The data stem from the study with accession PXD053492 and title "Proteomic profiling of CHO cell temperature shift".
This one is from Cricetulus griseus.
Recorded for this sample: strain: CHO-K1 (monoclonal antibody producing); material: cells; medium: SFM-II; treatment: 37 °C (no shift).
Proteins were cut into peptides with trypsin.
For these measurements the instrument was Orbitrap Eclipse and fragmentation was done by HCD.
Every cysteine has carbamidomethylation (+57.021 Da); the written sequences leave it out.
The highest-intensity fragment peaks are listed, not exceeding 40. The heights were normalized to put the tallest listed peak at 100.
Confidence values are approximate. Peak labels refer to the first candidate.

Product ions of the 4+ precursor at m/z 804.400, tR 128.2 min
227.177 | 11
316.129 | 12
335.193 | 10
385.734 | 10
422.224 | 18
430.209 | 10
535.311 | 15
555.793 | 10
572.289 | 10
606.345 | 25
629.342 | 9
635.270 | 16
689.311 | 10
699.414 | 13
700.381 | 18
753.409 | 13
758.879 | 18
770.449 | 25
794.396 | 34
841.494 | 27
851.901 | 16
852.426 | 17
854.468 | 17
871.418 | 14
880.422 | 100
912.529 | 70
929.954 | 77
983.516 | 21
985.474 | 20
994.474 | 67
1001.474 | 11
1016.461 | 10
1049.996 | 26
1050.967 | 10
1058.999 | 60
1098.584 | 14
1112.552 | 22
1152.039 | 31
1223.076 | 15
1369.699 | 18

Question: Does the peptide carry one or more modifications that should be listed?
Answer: Negative.

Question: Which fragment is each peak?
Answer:
mz,ion
335.19,y3 +STK
422.22,y4 +S
535.31,y5 +L
606.35,y6 +A
753.41,y7 +F
854.47,y8 +T
983.52,y9 +E
1112.55,y10 +E
1369.70,y12 +EK
758.88,y13^2 +F
794.40,y14^2 +A
851.90,y15^2 +D
880.42,y16^2 +G
929.95,y17^2 +V
994.47,y18^2 +E
1059.00,y19^2 +E
1152.04,y20^2 +W
1223.08,y22^2 +AA
1001.47,y27^3
699.41,b6
770.45,b7 +A
385.73,b7^2
841.49,b8 +A
912.53,b9 +A
871.42,y16-H2O^2
985.47,y18-H2O^2
1050.00,y19-H2O^2
316.13,int. WE
430.21,int. PNFA

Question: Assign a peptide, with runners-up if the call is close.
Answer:
1. VLKPNFAAAWEEVGDAFEKEETFALSSTK - 0.99